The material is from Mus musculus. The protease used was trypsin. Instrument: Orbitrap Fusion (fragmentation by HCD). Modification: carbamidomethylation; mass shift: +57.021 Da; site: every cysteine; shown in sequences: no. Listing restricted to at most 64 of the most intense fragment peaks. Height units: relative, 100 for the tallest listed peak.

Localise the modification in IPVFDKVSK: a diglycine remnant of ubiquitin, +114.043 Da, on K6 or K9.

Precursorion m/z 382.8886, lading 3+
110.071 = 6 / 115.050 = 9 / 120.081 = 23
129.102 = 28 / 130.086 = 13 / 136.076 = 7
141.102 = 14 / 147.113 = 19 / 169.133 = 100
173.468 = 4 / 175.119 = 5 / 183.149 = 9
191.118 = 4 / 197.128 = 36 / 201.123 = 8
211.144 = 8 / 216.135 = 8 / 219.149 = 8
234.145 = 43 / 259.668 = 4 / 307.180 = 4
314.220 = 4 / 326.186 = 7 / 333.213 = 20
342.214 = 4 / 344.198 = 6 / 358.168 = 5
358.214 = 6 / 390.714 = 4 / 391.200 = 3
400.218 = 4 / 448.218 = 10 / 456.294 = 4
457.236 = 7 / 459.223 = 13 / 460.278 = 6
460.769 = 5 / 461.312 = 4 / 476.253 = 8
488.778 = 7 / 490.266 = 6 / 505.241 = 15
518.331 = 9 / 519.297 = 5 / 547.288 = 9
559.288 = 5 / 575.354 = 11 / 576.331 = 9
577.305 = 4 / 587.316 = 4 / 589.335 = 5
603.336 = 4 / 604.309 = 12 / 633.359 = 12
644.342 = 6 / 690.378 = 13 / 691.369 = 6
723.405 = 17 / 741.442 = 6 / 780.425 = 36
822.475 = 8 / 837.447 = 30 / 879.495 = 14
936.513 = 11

The site turns out to be K6: IPVFDK[GG]VSK. The site that agrees with y1 at 147.113, y2 at 234.145 and y3 at 333.213 is K6 and not K9.

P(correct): 99%
Peak labels:
immonium F: 120.081
y1-18: 129.102
y1-17: 130.086
y1: 147.113
a2: 183.149
b2: 211.144
y2-18: 216.135
y2: 234.145
y3: 333.213
PVF internal: 344.198
PVFD internal: 459.223
FDK[GG] internal: 505.241
y4: 575.354
VFDK[GG] internal: 604.309
y5: 690.378
y6: 837.447
y7: 936.513